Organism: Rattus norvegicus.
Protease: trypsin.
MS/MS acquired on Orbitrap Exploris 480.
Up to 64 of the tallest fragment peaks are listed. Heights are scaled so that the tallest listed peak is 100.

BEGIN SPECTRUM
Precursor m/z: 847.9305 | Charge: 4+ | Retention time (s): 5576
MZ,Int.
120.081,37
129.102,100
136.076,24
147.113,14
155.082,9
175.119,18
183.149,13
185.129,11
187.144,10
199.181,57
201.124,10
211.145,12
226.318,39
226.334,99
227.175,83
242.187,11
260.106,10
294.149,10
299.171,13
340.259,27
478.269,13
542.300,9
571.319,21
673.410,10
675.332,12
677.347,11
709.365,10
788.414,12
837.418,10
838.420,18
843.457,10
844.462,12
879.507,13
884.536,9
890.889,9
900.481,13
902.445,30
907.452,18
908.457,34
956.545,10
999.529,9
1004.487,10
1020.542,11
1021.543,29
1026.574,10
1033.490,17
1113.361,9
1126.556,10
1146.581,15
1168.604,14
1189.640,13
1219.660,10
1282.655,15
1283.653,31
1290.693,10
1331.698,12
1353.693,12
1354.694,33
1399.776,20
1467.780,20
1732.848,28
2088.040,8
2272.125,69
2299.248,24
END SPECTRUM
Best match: SGVSTATAITDIPSGNLAGSGEAGKLEEVMQELR - 0.90
Modified residues: none; Formula: C141H238N40O54S; Theoretical neutral mass: 3387.6828 Da; Mass error: +3.0 ppm; Backbone bonds with an ion: 12 of 33; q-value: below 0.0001; Source protein: Coronin (Coro1b, G3V940); Location: 430-463; Protein's organism: Rattus norvegicus; Observed mass: 3387.693 Da
Ions assigned:
  175.119 y1
  299.171 int NLA
  675.332 b8
  788.414 b9
  838.420 y15++
  902.445 y17++
  1004.487 b11
  1033.490 y8
  1146.581 y9
  1283.653 b14-H2O
  1331.698 y11
  1732.848 y16
  2088.040 y20
  2272.125 y22
Probably co-isolated: ILLANFLAQTEALM[Oxidation]K (2+), giving y1 147.113, b2 227.175, y2 294.149, b3 340.259, y4 478.269, y8 907.452, y9 1020.542